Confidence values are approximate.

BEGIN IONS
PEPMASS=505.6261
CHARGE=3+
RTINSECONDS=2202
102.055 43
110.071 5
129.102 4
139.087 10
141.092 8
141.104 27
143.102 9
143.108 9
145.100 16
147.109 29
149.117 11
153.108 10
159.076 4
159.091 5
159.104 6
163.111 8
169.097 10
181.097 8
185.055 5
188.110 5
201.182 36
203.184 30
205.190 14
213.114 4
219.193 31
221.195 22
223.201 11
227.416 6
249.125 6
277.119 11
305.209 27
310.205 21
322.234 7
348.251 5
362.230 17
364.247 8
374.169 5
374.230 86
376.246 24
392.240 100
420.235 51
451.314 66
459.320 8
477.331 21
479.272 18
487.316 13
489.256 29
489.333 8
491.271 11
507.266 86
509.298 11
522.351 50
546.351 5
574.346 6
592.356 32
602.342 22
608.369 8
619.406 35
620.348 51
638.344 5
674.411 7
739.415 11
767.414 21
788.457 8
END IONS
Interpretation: [iTRAQ8plex]-DSIFEPAK[iTRAQ8plex] (confidence 0.99)
Precursor mass error: -2.4 ppm; Residues whose order the peaks leave open: none
Explained peaks:
mz,ion
451.314,y1
522.351,y2
619.406,y3
310.205,y3++
420.235,b1
507.266,b2
620.348,b3
767.414,b4
489.256,b2-H2O
602.342,b3-H2O
392.240,a1
479.272,a2
592.356,a3
169.097,int(PA)
374.169,int(FEP)
102.055,E immonium
305.209,whole tag

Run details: The sample derives from Capra hircus. Sample details: strain: Anhui white goat; material: ovary; itraq mix: prepubertal and pubertal ovaries. Digested with trypsin. The instrument in this experiment was Q Exactive HF.